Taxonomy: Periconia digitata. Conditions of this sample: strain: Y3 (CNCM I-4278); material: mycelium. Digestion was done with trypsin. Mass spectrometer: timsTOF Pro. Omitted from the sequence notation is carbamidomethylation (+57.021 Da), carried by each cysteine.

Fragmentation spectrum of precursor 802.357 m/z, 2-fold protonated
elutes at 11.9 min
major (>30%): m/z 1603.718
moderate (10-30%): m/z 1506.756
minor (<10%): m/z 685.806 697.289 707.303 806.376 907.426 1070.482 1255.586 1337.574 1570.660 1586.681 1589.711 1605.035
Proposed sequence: SFNGQYTVECDKR (90%)
Elemental formula: C67H102N20O24S | Theoretical neutral mass: 1602.7097 Da | Explained intensity: 7% | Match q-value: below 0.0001 | Protein: Peptidase A1 domain-containing protein (PDIGIT_LOCUS8039, A0A9W4UGL7) | Location: 261-273 | Organism: Periconia digitata | Measured neutral mass: 1602.699 Da | Order taken from the database: S1-N3, G4-Q5, E9-R13
Peak annotations: y7+ at 907.43, y6+ at 806.38, y10+ at 1255.59, y8+ at 1070.48, y5+ at 707.30, b6+ at 697.29